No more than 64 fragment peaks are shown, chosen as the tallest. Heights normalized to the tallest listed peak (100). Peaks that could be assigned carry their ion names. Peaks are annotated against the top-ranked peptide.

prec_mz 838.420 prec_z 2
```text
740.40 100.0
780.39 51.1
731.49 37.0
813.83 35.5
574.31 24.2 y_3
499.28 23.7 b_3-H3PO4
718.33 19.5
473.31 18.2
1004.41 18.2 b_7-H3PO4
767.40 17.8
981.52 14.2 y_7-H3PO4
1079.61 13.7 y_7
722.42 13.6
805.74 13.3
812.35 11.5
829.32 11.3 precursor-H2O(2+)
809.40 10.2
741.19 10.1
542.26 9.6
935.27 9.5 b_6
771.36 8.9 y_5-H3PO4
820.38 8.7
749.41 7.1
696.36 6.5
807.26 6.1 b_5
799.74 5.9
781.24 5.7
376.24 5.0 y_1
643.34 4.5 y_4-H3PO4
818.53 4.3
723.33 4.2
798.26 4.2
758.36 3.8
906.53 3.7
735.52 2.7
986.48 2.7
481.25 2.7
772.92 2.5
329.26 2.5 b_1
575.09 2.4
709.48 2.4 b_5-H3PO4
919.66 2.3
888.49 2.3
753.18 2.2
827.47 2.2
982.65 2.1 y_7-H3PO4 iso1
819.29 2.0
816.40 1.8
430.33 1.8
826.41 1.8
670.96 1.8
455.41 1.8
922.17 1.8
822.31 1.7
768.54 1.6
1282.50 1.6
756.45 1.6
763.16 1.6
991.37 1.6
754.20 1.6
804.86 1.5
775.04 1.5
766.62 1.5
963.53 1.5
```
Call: [TMT6plex]-VTS[Phospho]PLQS[Phospho]PTK[TMT6plex] (prob. 0.90)
Mods: a TMT 6/10/11-plex tag on the N-terminus, phosphorylation on S3, phosphorylation on S7 and a TMT 6/10/11-plex tag on K10; Chemical formula: C62[13C]8H122N14[15N]2O26P2; Calculated monoisotopic mass: 1674.8401 Da; Intensity explained: 24%; Backbone bonds with an ion: 6 of 9; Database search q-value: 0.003; Protein: Pleckstrin homology domain-containing family A member 7 (PLEKHA7, Q6IQ23); Species: Homo sapiens; Observed mass: 1674.825 Da

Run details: The sample material stems from Homo sapiens. Recorded for this sample: strain: HEK293T; material: cells; extract: phosphopeptide enrichment (Fe-NTA); fraction: 4. The protease used was trypsin. Data were collected with CID fragmentation on Orbitrap Fusion Lumos. Expect fragment mass errors of up to 0.5 m/z.